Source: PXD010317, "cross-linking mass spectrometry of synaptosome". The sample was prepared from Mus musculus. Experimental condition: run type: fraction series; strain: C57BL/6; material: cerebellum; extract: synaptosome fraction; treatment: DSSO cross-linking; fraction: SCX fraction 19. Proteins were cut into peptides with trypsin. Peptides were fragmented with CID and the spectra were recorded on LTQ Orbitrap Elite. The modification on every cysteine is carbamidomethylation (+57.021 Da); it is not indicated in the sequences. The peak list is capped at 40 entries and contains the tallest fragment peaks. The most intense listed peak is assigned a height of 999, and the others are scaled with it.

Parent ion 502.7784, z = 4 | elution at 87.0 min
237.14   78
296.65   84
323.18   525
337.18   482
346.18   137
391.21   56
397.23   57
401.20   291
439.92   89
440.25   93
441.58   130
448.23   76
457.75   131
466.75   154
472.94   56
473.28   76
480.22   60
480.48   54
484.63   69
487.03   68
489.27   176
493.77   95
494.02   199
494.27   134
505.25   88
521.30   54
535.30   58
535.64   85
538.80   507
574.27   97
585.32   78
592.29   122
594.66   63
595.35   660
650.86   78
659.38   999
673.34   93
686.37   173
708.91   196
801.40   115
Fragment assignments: 686.37 = y6; 489.27 = y8 2+; 538.80 = y9 2+; 595.35 = y10 2+; 397.23 = y10 3+; 659.38 = y11 2+; 439.92 = y11 3+; 708.91 = y12 2+; 472.94 = y12 3+; 237.14 = b2; 391.21 = b4; 448.23 = b5; 505.25 = b6; 592.29 = b7; 296.65 = b7 2+; 346.18 = b8 2+; 466.75 = b10 2+; 441.58 = b13 3+; 650.86 = y11-NH3 2+; 574.27 = b7-H2O; 673.34 = b8-H2O; 337.18 = b8-H2O 2+; 801.40 = b9-H2O; 401.20 = b9-H2O 2+; 457.75 = b10-H2O 2+; 440.25 = internal-KPVD; 473.28 = y12 3+ 13C
Putative IDs: {"HVPGGGSVQIVYKPVDLS(fo)K": "80%"}
Precursor neutral mass: 2007.084 Da